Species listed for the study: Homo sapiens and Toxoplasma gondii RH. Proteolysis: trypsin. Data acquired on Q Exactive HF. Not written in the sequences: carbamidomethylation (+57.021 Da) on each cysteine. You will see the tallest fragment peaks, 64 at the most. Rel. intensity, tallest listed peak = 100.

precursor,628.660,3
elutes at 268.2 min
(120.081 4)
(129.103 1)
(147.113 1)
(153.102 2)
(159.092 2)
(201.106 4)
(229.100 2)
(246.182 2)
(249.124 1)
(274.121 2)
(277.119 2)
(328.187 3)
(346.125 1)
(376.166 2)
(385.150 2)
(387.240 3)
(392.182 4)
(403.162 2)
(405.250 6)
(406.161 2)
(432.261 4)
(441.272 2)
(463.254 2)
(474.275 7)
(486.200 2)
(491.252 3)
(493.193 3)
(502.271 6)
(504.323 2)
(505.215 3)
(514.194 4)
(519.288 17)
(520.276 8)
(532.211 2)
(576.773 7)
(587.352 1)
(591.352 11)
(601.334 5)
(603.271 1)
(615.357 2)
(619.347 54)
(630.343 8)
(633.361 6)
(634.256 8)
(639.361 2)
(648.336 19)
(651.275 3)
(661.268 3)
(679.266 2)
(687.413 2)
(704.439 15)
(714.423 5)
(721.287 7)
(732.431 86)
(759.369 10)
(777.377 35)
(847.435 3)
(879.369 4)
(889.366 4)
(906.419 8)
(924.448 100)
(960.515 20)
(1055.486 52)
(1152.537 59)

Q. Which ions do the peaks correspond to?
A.
Imm-F 120.08
y1-H2O 129.10
y1 147.11
Imm-W 159.09
PM-CO internal 201.11
PM internal 229.10
y2 246.18
FE-CO internal 249.12
SW internal 274.12
FE internal 277.12
IDV internal 328.19
EES internal 346.13
PMF internal 376.17
ESW-H2O internal 385.15
b3-H2O 387.24
YID internal 392.18
ESW internal 403.16
b3 405.25
FEE internal 406.16
y3 432.26
IDVL internal 441.27
YIDV internal 491.25
FEES internal 493.19
b4-H2O 502.27
PMFE internal 505.22
y4 519.29
b4 520.28
y9 2+ 576.77
a5 591.35
b5-H2O 601.33
b5 619.35
PMFEE internal 634.26
y5 648.34
a6 704.44
b6-H2O 714.42
PMFEES internal 721.29
b6 732.43
y6-H2O 759.37
y6 777.38
y7 924.45
b8 960.52
y8 1055.49
y9 1152.54

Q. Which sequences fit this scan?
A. KYIDVLPMFEESWVK, 0.99

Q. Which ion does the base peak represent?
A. m/z: 924.448 | Ion: y7 | Description: the last 7 residues (FEESWVK), charge 1+